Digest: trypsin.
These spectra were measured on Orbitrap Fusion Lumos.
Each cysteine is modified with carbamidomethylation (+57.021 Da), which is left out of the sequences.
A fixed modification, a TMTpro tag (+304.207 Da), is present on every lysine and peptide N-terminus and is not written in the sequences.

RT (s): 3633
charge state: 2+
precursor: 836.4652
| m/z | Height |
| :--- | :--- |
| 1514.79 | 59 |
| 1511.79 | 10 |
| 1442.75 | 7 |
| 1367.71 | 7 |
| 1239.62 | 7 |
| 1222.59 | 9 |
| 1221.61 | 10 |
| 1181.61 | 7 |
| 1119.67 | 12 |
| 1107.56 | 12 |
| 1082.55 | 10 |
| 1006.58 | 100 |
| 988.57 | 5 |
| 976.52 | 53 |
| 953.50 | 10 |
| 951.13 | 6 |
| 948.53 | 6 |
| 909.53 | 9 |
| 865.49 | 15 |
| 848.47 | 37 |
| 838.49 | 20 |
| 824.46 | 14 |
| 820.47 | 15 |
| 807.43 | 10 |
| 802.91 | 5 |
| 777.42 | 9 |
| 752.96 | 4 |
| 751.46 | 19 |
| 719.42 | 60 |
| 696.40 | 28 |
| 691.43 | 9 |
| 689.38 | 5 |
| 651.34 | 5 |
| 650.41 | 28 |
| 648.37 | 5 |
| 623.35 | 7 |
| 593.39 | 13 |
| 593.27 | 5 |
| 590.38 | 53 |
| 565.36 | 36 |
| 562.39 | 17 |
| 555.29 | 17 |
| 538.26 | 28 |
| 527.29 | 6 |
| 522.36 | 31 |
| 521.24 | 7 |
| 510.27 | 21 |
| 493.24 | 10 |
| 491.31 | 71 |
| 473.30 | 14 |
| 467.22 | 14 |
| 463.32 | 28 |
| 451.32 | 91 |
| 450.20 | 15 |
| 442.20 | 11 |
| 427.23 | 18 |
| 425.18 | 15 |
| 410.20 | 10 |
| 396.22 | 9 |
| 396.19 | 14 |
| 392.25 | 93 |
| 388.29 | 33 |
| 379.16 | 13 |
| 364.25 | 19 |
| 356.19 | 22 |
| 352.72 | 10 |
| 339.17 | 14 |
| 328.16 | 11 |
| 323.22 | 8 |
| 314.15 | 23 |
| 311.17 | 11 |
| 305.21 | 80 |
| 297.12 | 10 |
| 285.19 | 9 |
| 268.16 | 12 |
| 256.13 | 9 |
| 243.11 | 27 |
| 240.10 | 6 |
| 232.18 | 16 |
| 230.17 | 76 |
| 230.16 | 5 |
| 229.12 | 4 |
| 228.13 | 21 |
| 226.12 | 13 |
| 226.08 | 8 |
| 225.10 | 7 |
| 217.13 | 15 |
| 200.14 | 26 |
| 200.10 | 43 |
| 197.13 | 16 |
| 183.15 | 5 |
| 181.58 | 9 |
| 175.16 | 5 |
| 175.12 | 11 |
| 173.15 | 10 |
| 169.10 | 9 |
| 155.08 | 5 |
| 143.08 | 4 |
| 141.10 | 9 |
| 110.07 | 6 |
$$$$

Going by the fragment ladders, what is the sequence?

The precursor appears at m/z 836.4652 with charge 2+; its neutral mass is 1670.916 Da.

The y ions, taken from the C-terminus, build up from water plus a proton (19.018):
y1 451.32: +432.30 = K(+304.21)
y2 565.36: +114.04 = N
y3 696.40: +131.04 = M
y4 824.46: +128.06 = Q
y5 953.50: +129.04 = E
y6 1082.55: +129.05 = E
y7 1181.61: +99.06 = V
End of the y ladder to MH+: 490.31 = a gap (could be S + V, after taking off the terminal +304.21, in either order)

Start at 1.007 (a proton) and follow the b series from the N-terminus:
b1 392.25: +391.24 = S with the terminal +304.21
b2 491.31: +99.06 = V
b3 590.38: +99.07 = V
b4 719.42: +129.04 = E
b5 848.47: +129.05 = E
b6 976.52: +128.05 = Q
b7 1107.56: +131.04 = M
b8 1221.61: +114.05 = N
The gap from the last b ion to the whole peptide (MH+, less water) is 432.30, which corresponds to K(+304.21)

The matched peptide reads SVVEEQMNK and has a calculated mass of 1670.916 Da.

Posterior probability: 99%
Interpreted peaks:
305.21 → cleaved tag
364.25 → a1
392.25 → b1
451.32 → y1
463.32 → a2
473.30 → b2-H2O
491.31 → b2
562.39 → a3
565.36 → y2
590.38 → b3
691.43 → a4
696.40 → y3
719.42 → b4
807.43 → y4-NH3
820.47 → a5
824.46 → y4
848.47 → b5
948.53 → a6
953.50 → y5
976.52 → b6
1082.55 → y6
1107.56 → b7
1181.61 → y7
1221.61 → b8